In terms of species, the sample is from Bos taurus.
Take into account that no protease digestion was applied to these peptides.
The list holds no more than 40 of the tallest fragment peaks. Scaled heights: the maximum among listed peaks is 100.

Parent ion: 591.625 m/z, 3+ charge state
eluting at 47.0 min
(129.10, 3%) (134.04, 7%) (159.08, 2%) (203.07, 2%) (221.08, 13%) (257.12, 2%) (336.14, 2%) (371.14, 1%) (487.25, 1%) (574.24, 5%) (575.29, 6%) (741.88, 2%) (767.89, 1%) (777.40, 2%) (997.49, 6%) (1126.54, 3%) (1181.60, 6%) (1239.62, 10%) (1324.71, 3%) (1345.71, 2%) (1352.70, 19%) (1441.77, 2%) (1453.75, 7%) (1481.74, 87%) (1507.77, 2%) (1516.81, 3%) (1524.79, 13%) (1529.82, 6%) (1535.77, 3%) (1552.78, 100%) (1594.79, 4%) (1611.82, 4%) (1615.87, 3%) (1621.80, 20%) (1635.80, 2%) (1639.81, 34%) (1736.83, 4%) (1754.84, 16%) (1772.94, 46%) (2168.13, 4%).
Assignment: HEGVRRFDEILEASD
Confidence: confident, 99%
Explained intensity: 73% | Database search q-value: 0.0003 | Neutral mass: 1771.853 Da
Fragment ions:
y1: 134.04
y2: 221.08
y14: 1635.80
b8: 997.49
b9: 1126.54
b10: 1239.62
b11: 1352.70
b12: 1481.74
b13: 1552.78
b14: 1639.81
y2-H2O: 203.07
b13-NH3: 1535.77
b13-H2O^2: 767.89
b14-H2O: 1621.80
a11: 1324.71
a12: 1453.75
a13: 1524.79
a14: 1611.82
AS internal: 159.08